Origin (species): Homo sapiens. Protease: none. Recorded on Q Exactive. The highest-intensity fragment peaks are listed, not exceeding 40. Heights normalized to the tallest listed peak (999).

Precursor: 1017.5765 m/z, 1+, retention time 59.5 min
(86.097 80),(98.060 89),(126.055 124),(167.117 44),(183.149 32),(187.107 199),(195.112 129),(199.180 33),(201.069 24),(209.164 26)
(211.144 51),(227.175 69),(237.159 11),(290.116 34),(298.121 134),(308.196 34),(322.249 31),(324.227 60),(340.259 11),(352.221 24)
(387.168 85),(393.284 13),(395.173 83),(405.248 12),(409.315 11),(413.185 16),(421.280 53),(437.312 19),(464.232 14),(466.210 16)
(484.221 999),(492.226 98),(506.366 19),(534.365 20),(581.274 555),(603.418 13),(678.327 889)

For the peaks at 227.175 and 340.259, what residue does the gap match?
With a residue mass of 113.084, leucine or isoleucine (L/I) matches the gap of 113.084.

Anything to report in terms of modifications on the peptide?
Nope.

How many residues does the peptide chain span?
Residue count: 10.

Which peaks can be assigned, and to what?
[(86.097, "L/I immonium"), (167.117, "internal-PP-CO"), (183.149, "internal-LP-CO"), (187.107, "y2"), (195.112, "internal-PP"), (199.180, "a2"), (201.069, "internal-PC"), (211.144, "internal-LP"), (227.175, "b2"), (290.116, "y3"), (298.121, "internal-PPC"), (308.196, "internal-LPP"), (324.227, "internal-LLP"), (340.259, "b3"), (387.168, "y4"), (395.173, "internal-PPPC"), (405.248, "internal-LPPP"), (409.315, "a4"), (421.280, "internal-LLPP"), (437.312, "b4"), (484.221, "y5"), (492.226, "internal-PPPPC"), (506.366, "a5"), (534.365, "b5"), (581.274, "y6"), (678.327, "y7")]

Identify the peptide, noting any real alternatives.
LLLPPPPCPA
Assignment confidence: secure, 99%

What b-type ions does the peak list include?
b2, b3, b4 and b5.

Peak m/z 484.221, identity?
That peak, m/z 484.221, is y5: the last 5 residues (PPCPA), charge 1+.

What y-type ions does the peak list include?
y2, y3, y4, y5, y6 and y7.

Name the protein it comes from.
Plasma alpha-L-fucosidase (FUCA2, Q9BTY2), residues 19 to 28.